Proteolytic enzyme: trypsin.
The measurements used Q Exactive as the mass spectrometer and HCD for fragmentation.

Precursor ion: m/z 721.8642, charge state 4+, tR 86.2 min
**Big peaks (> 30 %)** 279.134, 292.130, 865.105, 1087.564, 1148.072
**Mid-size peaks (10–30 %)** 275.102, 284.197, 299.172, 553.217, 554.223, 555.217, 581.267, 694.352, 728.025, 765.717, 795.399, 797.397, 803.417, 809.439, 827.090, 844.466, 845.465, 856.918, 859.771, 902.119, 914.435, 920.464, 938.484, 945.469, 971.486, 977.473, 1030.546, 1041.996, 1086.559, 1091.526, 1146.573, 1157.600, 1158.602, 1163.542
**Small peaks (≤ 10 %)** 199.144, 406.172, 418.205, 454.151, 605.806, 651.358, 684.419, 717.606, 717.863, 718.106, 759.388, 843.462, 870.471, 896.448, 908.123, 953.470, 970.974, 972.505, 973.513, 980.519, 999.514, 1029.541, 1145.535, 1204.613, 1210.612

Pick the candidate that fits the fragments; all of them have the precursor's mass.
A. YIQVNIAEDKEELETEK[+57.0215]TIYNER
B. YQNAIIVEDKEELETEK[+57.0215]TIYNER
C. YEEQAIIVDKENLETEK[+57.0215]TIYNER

Option B, YQNAIIVEDKEELETEK[+57.0215]TIYNER.

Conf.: 85%
Peak assignments:
418.21  y_3+
581.27  y_4+
694.35  y_5+
795.40  y_6+
980.52  y_7+
1210.61  y_9+
605.81  y_9++
977.47  y_15++
1042.00  y_16++
1091.53  y_17++
728.03  y_17+++
1148.07  y_18++
765.72  y_18+++
1204.61  y_19++
803.42  y_19+++
827.09  y_20+++
865.11  y_21+++
292.13  b_2+
406.17  b_3+
717.86  y_11-H2O++
275.10  b_2-NH3+
717.61  p-NH3++++
299.17  NAI internal